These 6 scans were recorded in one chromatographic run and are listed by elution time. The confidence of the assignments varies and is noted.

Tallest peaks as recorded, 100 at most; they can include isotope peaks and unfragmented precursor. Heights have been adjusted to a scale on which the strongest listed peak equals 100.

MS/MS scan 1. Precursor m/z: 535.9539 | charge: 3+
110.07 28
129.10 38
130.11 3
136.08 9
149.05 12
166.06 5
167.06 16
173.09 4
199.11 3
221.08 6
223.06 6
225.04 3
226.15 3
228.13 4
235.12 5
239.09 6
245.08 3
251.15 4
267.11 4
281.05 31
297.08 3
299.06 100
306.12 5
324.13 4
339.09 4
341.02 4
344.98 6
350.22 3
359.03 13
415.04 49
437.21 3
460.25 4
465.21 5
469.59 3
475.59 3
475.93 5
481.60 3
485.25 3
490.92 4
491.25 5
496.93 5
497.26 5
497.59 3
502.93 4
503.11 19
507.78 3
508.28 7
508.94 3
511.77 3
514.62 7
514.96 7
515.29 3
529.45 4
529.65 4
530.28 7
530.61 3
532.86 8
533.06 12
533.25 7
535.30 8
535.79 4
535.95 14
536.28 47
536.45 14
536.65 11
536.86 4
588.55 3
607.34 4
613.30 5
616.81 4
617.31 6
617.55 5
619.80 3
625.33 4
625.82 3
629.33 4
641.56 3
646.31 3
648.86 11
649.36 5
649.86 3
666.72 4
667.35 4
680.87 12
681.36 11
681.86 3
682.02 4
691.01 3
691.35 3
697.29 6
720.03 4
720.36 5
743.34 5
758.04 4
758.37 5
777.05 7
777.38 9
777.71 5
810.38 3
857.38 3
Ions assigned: no ion series assigned
Top hit: unidentified

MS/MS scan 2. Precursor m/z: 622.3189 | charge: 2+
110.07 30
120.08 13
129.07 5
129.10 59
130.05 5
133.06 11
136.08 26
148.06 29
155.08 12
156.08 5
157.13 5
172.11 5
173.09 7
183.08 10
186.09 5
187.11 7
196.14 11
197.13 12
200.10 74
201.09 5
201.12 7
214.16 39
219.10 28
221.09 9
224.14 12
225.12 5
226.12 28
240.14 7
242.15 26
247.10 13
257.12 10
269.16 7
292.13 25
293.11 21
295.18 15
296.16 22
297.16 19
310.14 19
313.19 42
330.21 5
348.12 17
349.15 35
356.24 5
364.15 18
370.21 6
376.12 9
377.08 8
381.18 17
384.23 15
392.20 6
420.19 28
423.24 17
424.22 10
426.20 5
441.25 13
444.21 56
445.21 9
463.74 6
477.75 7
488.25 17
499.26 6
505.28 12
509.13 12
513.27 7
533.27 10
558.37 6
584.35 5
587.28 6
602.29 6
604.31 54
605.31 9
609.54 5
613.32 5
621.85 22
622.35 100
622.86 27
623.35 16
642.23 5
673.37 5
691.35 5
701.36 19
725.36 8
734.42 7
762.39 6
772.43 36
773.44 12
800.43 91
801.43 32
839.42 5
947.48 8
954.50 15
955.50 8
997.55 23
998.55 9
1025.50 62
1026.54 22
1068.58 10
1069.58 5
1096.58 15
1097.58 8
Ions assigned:
148.06	y1 +E
219.10	y2 +A
444.21	y5 +PGA
602.29	b5
701.36	b6 +V
800.43	b7 +V
954.50	b9 +PG
477.75	b9^2+
513.27	b10^2+ +A
1096.58	b11 +A
130.05	y1-18
201.09	y2-18
426.20	y5-18
441.25	y9-18^2+
505.28	y10-18^2+
673.37	a6
772.43	a7
1068.58	a11
200.10	int. GAA
226.12	int. PGA
297.16	int. PGAA
445.21	y5 13C
773.44	a7 13C
801.43	b7 13C
955.50	b9 13C
1069.58	a11 13C
1097.58	b11 13C
Top hit: TDQTRVVPGAAE (fairly high, 90%)

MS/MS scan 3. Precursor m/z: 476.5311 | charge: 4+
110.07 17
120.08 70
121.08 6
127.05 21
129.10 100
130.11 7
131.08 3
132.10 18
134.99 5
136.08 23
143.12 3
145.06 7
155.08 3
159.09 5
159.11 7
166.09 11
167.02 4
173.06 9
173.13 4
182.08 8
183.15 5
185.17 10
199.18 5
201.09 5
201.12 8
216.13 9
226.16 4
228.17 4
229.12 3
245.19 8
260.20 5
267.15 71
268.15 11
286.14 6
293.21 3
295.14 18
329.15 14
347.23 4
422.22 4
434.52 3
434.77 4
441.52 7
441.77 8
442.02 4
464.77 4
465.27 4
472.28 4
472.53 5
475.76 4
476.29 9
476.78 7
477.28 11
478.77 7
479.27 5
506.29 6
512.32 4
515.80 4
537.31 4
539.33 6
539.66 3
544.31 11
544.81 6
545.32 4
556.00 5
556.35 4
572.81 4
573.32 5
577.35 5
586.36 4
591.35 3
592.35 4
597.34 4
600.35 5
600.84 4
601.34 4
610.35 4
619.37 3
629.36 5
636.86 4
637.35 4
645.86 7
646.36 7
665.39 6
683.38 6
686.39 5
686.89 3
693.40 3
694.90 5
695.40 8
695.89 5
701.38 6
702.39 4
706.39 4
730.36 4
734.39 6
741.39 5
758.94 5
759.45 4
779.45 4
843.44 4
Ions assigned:
132.10	y1 +L
260.20	y2 +K
347.23	y3 +S
577.35	y5 +MV
706.39	y6 +E
645.86	y12^2+
695.40	y13^2+ +V
539.66	y15^3+ +KV
592.35	y17^3+ +GT
591.35	b17^3+
572.81	y10-18^2+
573.32	y10-17^2+
636.86	y12-18^2+
686.39	y13-18^2+
472.28	parent-17^4+
472.53	parent-17^4+ 13C
637.35	y12-18^2+ 13C
646.36	y12^2+ 13C
686.89	y13-18^2+ 13C
695.89	y13^2+ 13C
Top hit: KGTKVVGAQSLKEMVSKL (fairly high, 90%)

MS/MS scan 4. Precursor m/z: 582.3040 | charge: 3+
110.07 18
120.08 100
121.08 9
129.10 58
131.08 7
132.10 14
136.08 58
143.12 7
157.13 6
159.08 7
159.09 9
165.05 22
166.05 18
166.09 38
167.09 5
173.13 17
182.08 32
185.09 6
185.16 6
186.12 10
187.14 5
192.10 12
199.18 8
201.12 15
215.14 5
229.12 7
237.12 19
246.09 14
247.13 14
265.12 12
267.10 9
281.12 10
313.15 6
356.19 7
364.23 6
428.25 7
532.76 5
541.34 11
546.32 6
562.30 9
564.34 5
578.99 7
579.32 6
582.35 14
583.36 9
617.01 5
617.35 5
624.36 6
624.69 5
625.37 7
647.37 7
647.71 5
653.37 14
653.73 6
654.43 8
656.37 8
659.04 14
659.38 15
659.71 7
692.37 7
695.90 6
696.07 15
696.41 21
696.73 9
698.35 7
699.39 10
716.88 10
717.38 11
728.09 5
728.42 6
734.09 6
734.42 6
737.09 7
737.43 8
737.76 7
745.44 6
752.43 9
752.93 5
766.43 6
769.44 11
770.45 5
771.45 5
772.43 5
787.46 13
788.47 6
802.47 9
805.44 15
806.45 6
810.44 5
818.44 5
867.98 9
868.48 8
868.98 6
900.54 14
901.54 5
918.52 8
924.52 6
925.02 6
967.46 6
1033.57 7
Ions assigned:
166.09	y1 +F
313.15	y2 +F
159.09	b3^2+ +KTS
1033.57	b10
716.88	b14^2+
120.08	imm F
121.08	imm F 13C
167.09	y1 13C
717.38	b14^2+ 13C
Top hit: KTSMSSKIIGINGDFF (medium, 80%)
Looks chimeric with: YTIGKEIIDL (2+), giving y1 132.10, y2 247.13, b2 265.12, y7 787.46, b7 805.44, y8 900.54, b8 918.52

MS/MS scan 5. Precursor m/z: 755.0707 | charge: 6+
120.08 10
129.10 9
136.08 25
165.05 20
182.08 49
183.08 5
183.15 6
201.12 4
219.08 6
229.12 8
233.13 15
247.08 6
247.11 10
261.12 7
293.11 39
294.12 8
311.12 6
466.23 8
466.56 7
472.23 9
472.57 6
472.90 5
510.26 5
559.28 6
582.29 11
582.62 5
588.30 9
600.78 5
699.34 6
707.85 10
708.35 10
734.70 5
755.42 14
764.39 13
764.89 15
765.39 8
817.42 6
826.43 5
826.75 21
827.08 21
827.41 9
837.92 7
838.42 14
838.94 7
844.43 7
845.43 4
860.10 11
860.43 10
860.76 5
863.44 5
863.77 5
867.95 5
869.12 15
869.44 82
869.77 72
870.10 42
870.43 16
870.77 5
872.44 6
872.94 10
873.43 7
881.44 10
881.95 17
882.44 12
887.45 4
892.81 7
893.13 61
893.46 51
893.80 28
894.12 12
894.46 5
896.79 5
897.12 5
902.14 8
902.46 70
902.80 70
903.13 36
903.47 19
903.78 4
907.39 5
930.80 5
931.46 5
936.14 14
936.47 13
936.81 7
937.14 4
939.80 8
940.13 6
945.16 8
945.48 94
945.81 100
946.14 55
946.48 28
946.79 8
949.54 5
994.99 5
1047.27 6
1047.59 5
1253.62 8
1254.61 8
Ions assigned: no ion series assigned
Top hit: none found

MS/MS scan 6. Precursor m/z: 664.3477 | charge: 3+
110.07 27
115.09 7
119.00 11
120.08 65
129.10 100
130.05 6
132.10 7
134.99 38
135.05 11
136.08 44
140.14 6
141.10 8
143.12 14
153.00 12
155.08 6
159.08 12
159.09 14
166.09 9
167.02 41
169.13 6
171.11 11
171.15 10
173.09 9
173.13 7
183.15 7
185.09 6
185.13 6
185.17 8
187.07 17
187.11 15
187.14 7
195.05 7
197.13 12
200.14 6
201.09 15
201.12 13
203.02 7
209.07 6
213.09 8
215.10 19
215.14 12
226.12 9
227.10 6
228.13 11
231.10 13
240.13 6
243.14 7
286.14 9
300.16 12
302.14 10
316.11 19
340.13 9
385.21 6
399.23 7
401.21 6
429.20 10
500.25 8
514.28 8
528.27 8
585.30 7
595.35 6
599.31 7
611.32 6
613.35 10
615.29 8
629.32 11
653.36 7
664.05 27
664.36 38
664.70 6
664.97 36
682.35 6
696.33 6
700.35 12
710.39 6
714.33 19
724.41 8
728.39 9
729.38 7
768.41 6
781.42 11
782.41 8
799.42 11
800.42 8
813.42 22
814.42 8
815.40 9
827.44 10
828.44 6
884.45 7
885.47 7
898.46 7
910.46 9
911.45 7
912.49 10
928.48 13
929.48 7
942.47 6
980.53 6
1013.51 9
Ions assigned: no ion series assigned
Top hit: unassigned

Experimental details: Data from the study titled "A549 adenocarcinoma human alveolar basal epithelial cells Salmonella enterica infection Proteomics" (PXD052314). Organisms in this study: Escherichia coli and Homo sapiens. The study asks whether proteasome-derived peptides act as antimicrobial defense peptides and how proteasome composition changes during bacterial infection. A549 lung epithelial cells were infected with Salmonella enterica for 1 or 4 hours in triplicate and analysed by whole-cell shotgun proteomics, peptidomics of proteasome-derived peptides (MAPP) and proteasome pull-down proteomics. A549 cells infected with Salmonella enterica; MAPP proteasome-peptide isolation, proteasome pull-down and whole-cell extract; trypsin digestion for shotgun; label-free LC-MS/MS on Orbitrap Exploris 480. Sample details: strain: A549; material: cells. The experiment did not involve protease digestion of the sample. Instrument: Orbitrap Exploris 480 (fragmentation by HCD).